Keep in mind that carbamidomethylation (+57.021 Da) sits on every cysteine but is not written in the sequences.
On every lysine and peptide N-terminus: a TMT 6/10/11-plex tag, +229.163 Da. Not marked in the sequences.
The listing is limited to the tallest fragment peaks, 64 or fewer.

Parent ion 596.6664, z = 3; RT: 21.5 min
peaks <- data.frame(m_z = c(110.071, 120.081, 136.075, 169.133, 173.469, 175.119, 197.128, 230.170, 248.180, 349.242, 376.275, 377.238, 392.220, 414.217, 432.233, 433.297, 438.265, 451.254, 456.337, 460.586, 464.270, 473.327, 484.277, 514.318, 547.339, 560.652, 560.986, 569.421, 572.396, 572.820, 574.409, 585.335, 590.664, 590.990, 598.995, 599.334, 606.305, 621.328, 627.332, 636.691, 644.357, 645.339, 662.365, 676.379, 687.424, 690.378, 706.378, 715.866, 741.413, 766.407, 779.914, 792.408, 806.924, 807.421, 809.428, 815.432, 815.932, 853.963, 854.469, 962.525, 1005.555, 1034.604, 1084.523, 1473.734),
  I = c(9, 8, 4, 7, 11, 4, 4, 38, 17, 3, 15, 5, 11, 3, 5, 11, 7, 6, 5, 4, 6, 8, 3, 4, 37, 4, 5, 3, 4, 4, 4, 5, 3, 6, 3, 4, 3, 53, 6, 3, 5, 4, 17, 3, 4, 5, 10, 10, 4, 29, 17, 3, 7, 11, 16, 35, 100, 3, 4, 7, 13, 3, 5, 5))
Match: FSYRPVFDNGK
Confidence in the match: almost certain
Formula: C78[13C]8H128N18[15N]2O21; Calculated mass: 1786.9772 Da; Backbone bonds with an ion: 9 of 10; Source protein: MEMO1 family protein (CTHT_0048080, G0SAX0); Protein positions: 205-215; Order taken from the database: P5-V6
Interpreted peaks: 120.081 (immonium F), 136.075 (immonium Y), 169.133 (PV-CO internal), 197.128 (PV internal), 230.170 (whole tag), 349.242 (a(1)), 376.275 (y(1)), 377.238 (b(1)), 392.220 (b(4)++), 432.233 (b(5)-NH3++), 433.297 (y(2)), 464.270 (b(2)), 547.339 (y(3)), 572.820 (y(8)-NH3++), 590.664 (precursor-H2O+++), 590.990 (precursor-NH3+++), 599.334 (a(3)), 621.328 (b(8)++), 627.332 (b(3)), 644.357 (y(4)-H2O), 645.339 (y(4)-NH3), 662.365 (y(4)), 706.378 (y(10)++), 766.407 (b(4)-NH3), 792.408 (y(5)-NH3), 809.428 (y(5)), 962.525 (b(6)-NH3), 1005.555 (y(7))

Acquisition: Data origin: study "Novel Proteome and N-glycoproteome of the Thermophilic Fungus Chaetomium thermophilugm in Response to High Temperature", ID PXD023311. Sample: Thermochaetoides thermophila. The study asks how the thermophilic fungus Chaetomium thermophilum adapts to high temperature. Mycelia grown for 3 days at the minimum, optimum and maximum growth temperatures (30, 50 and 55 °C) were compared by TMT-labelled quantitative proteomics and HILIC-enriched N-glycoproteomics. Digestion enzyme: trypsin. Fragment spectra were generated by HCD and measured on Q Exactive Plus.